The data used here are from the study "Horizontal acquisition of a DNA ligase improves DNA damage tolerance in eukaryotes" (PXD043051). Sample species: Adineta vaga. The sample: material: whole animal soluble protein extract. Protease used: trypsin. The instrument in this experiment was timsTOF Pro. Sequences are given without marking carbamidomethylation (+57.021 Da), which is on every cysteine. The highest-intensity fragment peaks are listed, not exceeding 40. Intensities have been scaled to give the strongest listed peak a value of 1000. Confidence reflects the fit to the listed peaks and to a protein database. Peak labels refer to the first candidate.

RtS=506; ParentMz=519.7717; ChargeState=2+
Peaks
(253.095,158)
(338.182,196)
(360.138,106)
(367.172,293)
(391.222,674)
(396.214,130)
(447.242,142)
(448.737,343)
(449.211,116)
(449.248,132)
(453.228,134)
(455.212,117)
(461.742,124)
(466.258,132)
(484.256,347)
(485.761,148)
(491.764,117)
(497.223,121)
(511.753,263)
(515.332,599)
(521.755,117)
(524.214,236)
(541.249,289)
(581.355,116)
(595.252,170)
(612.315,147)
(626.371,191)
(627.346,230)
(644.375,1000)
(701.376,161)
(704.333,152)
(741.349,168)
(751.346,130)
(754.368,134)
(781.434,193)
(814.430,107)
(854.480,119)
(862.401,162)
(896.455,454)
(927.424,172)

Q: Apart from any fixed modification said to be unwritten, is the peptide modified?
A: None to report.

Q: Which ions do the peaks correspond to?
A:
- internal DH, 253.095
- b7-H2O 2+, 367.172
- y6 2+, 391.222
- y7 2+, 448.737
- y8 2+, 484.256
- y4, 515.332
- b5, 524.214
- y5-H2O, 626.371
- y5-NH3, 627.346
- y5, 644.375
- b7, 751.346
- y6, 781.434
- y7, 896.455

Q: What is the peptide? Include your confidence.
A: AADHENIIR
Assignment confidence: 99%